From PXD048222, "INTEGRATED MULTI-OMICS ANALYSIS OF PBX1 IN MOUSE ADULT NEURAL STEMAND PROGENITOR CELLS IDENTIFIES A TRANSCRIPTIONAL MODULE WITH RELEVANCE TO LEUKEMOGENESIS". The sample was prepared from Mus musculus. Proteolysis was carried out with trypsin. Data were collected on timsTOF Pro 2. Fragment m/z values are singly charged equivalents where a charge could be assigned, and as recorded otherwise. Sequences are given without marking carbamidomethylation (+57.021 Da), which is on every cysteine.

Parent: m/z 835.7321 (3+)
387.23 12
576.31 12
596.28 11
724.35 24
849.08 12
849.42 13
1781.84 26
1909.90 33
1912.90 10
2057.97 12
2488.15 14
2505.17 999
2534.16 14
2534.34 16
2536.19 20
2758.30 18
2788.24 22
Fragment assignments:
mz,ion
1781.84,y15
1909.90,y16 +Q
596.28,b5
724.35,b6 +Q
2505.17,prec
Peptide call: PGFFFQPTVFTDVEDHM[+15.9949]YIAK
Confidence in the match: 0.55
Other candidates: another sequence or form 0.45